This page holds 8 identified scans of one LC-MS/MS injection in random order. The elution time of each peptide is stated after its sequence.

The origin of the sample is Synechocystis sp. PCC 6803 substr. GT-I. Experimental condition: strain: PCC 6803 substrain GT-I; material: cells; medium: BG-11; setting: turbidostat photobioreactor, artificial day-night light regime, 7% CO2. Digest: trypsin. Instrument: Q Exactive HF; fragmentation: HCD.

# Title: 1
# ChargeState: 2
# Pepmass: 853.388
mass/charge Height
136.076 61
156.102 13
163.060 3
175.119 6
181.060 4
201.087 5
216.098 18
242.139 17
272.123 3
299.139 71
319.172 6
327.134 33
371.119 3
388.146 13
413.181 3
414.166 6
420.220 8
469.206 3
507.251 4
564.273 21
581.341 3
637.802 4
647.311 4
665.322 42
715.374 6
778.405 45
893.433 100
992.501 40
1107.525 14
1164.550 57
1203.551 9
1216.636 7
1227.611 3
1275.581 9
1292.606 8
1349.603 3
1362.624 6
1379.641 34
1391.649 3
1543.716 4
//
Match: YYSQGDVN[Deamidated]LTGSTGSR
Confidence: 99%
Assignments:
136.076 → imm Y
175.119 → y1+
216.098 → internal SQ
272.123 → internal GDV
299.139 → a2+
319.172 → y3+
327.134 → b2+
388.146 → internal SQGD
414.166 → b3+
420.220 → y4+
507.251 → y5+
564.273 → y6+
637.802 → y13-H2O++
647.311 → y7-H2O+
665.322 → y7+
778.405 → y8+
893.433 → y9+
992.501 → y10+
1107.525 → y11+
1164.550 → y12+
1275.581 → y13-NH3+
1292.606 → y13+
1362.624 → y14-NH3+
1379.641 → y14+
tR = 31.9 min

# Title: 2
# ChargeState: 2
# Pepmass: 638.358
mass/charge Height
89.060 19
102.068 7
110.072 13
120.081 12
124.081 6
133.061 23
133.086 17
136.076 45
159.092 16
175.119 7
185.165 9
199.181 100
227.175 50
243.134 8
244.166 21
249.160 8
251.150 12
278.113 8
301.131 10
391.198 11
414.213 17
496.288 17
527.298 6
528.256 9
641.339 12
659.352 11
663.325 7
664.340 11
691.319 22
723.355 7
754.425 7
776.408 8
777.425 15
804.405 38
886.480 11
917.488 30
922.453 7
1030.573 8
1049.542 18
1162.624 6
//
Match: ILYNLYHILN
Confidence: 99%
Assignments:
110.072 → imm H
133.061 → y1+
136.076 → imm Y
199.181 → a2+
227.175 → b2+
251.150 → internal HI
278.113 → internal YN
301.131 → internal YH
391.198 → internal LYN
414.213 → internal LYH
496.288 → y4+
527.298 → internal LYHI
528.256 → internal NLYH
659.352 → y5+
886.480 → y7+
917.488 → b7+
1030.573 → b8+
1049.542 → y8+
1162.624 → y9+
tR = 55.3 min

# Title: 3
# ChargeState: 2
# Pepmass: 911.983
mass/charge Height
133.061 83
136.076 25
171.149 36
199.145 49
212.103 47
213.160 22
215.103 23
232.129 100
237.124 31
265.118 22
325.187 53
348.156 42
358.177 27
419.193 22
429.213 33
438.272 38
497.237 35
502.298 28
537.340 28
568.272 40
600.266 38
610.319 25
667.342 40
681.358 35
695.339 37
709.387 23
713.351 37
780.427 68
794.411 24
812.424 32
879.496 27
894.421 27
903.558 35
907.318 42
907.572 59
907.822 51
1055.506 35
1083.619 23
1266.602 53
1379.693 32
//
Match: YTTYAIVAGDPNIIVVN
Confidence: 98%
Assignments:
133.061 → y1+
136.076 → imm Y
171.149 → internal VV-CO
199.145 → internal VV
212.103 → internal PN
213.160 → internal IV
215.103 → y2-NH3+
232.129 → y2+
237.124 → a2+
265.118 → b2+
325.187 → internal PNI
348.156 → b3-H2O+
438.272 → internal PNII
537.340 → internal PNIIV
600.266 → b5+
695.339 → b6-H2O+
713.351 → b6+
794.411 → b7-H2O+
812.424 → b7+
1055.506 → b10+
1266.602 → b12+
1379.693 → b13+
tR = 62.2 min

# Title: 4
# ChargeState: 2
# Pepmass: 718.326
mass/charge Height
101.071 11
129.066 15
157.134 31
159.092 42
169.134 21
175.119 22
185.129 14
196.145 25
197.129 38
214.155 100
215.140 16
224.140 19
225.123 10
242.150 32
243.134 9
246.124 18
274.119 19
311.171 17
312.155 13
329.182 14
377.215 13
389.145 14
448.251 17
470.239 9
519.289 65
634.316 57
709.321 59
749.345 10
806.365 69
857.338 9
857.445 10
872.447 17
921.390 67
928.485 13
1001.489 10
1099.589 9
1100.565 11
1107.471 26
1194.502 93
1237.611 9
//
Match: QISWDGDN[Deamidated]AATTR
Confidence: 99%
Assignments:
101.071 → a1+
159.092 → imm W
175.119 → y1+
214.155 → a2+
224.140 → b2-H2O+
225.123 → b2-NH3+
242.150 → b2+
246.124 → internal SW-CO
274.119 → internal SW
311.171 → b3-H2O+
312.155 → b3-NH3+
329.182 → b3+
377.215 → y3+
389.145 → internal SWD
448.251 → y4+
519.289 → y5+
634.316 → y6+
709.321 → prec-H2O++
749.345 → y7+
806.365 → y8+
921.390 → y9+
1107.471 → y10+
1194.502 → y11+
tR = 34.1 min

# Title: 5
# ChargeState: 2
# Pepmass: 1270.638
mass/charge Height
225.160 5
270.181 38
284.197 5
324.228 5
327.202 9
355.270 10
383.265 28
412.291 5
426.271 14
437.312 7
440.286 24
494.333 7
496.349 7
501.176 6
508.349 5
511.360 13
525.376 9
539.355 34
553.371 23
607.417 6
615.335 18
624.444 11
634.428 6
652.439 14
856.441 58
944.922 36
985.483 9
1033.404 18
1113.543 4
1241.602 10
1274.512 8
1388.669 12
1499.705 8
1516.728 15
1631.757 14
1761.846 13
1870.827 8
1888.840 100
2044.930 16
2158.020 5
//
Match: GLVIIGVPC[Carbamidomethyl]N[Deamidated]QFGAQEPGSPEEIK
Confidence: 98%
Assignments:
270.181 → b3+
284.197 → internal IIG
355.270 → a4+
383.265 → b4+
496.349 → b5+
501.176 → internal PC[Carbamidomethyl]N[Deamidated]Q
525.376 → a6+
553.371 → b6+
615.335 → y5+
624.444 → a7+
634.428 → b7-H2O+
652.439 → b7+
856.441 → y8+
944.922 → y17++
985.483 → y9+
1113.543 → y10+
1241.602 → y12+
1388.669 → y13+
1499.705 → y14-NH3+
1516.728 → y14+
1631.757 → y15+
1870.827 → y17-H2O+
1888.840 → y17+
2044.930 → y19+
2158.020 → y20+
tR = 56.6 min

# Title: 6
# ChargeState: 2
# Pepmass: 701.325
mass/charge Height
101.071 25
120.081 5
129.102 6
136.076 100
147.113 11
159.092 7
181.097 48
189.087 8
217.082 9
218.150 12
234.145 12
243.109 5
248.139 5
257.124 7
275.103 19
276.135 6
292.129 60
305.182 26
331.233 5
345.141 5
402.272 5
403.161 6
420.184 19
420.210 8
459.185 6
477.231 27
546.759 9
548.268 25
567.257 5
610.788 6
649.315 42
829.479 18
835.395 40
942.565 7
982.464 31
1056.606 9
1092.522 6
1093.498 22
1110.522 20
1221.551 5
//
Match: YQQFWTAGN[Deamidated]ASK
Confidence: 99%
Assignments:
101.071 → imm Q
120.081 → imm F
129.102 → y1-H2O+
136.076 → imm Y
147.113 → y1+
159.092 → imm W
234.145 → y2+
248.139 → internal QF-CO
257.124 → internal QQ
275.103 → b2-NH3+
276.135 → internal QF
292.129 → b2+
305.182 → y3+
345.141 → internal TAGN[Deamidated]
403.161 → b3-NH3+
420.184 → b3+
420.210 → y4+
477.231 → y5+
546.759 → y10-H2O++
548.268 → y6+
567.257 → b4+
610.788 → y11-H2O++
649.315 → y7+
835.395 → y8+
982.464 → y9+
1092.522 → y10-H2O+
1093.498 → y10-NH3+
1110.522 → y10+
1221.551 → y11-NH3+
tR = 39.4 min

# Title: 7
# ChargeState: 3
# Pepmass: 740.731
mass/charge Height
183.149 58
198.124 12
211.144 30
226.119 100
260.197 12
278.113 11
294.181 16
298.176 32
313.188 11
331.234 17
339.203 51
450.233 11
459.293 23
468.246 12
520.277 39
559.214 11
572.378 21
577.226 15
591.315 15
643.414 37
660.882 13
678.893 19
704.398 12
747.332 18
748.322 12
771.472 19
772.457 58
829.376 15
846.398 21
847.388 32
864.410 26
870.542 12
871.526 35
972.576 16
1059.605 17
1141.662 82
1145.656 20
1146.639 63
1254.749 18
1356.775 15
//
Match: ETYNSLGVPISSTVQ[Deamidated]AIQAIK
Confidence: 98%
Assignments:
183.149 → internal PI-CO
211.144 → internal PI
260.197 → y2+
278.113 → internal YN
298.176 → internal PIS
313.188 → internal AIQ
331.234 → y3+
459.293 → y4+
572.378 → y5+
577.226 → b5-H2O+
643.414 → y6+
678.893 → y13++
747.332 → b7-H2O+
748.322 → b7-NH3+
772.457 → y7+
846.398 → b8-H2O+
847.388 → b8-NH3+
864.410 → b8+
871.526 → y8+
972.576 → y9+
1059.605 → y10+
1146.639 → y11+
1356.775 → y13+
tR = 59.8 min

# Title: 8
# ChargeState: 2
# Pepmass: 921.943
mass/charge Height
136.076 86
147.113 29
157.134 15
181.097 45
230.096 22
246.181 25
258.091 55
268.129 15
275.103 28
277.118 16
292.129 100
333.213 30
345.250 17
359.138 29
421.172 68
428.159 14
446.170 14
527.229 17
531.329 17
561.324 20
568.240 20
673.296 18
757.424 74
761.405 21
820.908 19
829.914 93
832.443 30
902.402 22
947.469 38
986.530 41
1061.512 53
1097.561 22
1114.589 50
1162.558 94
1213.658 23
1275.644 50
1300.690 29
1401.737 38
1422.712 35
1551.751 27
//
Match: YQEFLTNN[Deamidated]AAEEVSVK
Confidence: 98%
Assignments:
136.076 → imm Y
147.113 → y1+
246.181 → y2+
275.103 → b2-NH3+
277.118 → internal EF
292.129 → b2+
333.213 → y3+
421.172 → b3+
561.324 → y5+
568.240 → b4+
761.405 → y7+
832.443 → y8+
947.469 → y9+
1061.512 → y10+
1162.558 → y11+
1275.644 → y12+
1422.712 → y13+
1551.751 → y14+
tR = 43.6 min